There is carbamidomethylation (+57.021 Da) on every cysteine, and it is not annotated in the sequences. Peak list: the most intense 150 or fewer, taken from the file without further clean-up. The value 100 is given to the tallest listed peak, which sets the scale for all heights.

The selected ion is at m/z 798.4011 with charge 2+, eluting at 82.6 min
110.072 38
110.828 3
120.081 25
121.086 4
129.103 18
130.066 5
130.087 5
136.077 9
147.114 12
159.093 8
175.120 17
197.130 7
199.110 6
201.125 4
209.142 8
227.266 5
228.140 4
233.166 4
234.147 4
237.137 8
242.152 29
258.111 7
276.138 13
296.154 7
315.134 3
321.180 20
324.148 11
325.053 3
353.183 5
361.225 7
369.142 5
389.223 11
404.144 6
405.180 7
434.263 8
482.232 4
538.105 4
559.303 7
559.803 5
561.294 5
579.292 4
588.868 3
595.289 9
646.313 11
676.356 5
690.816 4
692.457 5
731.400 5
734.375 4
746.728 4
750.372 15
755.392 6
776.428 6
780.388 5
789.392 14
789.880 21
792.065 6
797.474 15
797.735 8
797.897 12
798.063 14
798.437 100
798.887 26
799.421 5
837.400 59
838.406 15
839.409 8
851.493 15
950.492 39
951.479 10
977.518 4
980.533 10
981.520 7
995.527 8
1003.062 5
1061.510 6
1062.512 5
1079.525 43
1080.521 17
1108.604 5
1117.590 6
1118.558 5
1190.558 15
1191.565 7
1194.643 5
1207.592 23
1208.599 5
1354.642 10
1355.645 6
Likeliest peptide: GALFQEISSNDISSK [secure, 99%]
Mods: none
Calculated monoisotopic mass: 1594.7839 Da
Error: +2.4 ppm
Matched intensity: 48%
Bond coverage: 11 of 14
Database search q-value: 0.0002
From protein: DNA repair endonuclease XPF (ERCC4, Q92889)
Protein positions: 773-787
Measured neutral mass: 1594.788 Da
Order not shown by the fragments: G1-A2, S9-D11
Explained peaks: y(8) at 837.400; y(10) at 1079.525; y(9) at 950.492; b(3) at 242.152; Imm-F at 120.081; y(11) at 1207.592; y(3) at 321.180; y(1)-H2O at 129.103; y(10) isotope at 1080.521; y(7) at 750.372; y(8) isotope at 838.406; y(11)-NH3 at 1190.558; precursor-H2O^2+ at 789.392; internal FQ at 276.138; y(1) at 147.114; b(4) at 389.223; y(12) at 1354.642; y(11)-H2O^2+ at 595.289; y(4) at 434.263; y(8) 2nd isotope at 839.409; internal QE at 258.111; internal FQE at 405.180; a(4) at 361.225; y(11)-NH3 isotope at 1191.565; internal SSND at 404.144; y(12) isotope at 1355.645; y(10)-H2O at 1061.510; y(1)-NH3 at 130.087; y(11) isotope at 1208.599; y(10)-H2O isotope at 1062.512; y(13)^2+ at 734.375; y(2) at 234.147; internal IS at 201.125; Imm-F isotope at 121.086

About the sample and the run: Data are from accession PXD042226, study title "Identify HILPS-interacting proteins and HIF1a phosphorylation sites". Origin (species): Homo sapiens. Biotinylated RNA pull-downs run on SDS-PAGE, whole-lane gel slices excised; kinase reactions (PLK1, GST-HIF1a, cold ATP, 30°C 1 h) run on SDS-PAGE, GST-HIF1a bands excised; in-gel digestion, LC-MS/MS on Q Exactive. The sample: material: RNA pull-down eluate; treatment: bait: biotinylated sense HILPS RNA. The protease here was trypsin. Acquisition: HCD on Q Exactive.